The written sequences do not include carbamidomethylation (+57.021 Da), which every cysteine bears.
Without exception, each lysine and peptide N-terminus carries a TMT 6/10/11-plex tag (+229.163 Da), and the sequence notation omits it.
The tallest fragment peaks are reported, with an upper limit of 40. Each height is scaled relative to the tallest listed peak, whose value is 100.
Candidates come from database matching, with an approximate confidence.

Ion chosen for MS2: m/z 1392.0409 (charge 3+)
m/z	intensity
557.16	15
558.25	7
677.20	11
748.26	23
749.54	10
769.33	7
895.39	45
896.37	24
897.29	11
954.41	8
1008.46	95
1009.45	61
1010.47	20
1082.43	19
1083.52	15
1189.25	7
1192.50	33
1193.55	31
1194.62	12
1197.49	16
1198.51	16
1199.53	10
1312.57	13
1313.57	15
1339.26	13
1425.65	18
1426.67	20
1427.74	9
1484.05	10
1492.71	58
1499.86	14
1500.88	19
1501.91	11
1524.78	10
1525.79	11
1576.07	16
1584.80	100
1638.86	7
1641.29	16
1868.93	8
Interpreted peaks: y4 = 557.16, y6 +LV = 769.33, y8 +GQ = 954.41, y9 +Q = 1082.43, y10 +D = 1197.49, y11 +D = 1312.57, y12 +L = 1425.65, y13 +V = 1524.78, b4 = 677.20, b5 +A = 748.26, b6 +F = 895.39, b7 +L = 1008.46, b9 +PS = 1192.50, b12 +PPL = 1499.86, b32-H2O^2 = 1868.93, y4 isotope = 558.25, b6 isotope = 896.37, b7 isotope = 1009.45, y9 isotope = 1083.52, b9 isotope = 1193.55, y12 isotope = 1426.67, y13 isotope = 1525.79
Top hit: MSTQAFLPSPPLPSDMLTYTELVLDDQGQLVHMNR
Posterior probability: 0.90
Modifications: only the fixed ones | Precursor error: +5.3 ppm | Matched intensity: 58% | Cleavages seen: 14 of 34 | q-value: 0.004 | Neutral mass: 4173.101 Da | Termini: one end was not made by the enzyme

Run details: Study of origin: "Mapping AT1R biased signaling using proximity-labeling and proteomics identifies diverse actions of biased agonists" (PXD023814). Sampled organism(s): Homo sapiens. Conditions of this sample: material: cells (streptavidin-enriched proximity-labeled proteins); genotype: doxycycline-inducible AT1R-APEX overexpression; extract: biotin-streptavidin enrichment; method: TMT multiplexed labeling, Orbitrap. Peptides were produced with trypsin as the protease. The fragments were produced by CID. MS2 resolution: low (0.5 m/z tolerance).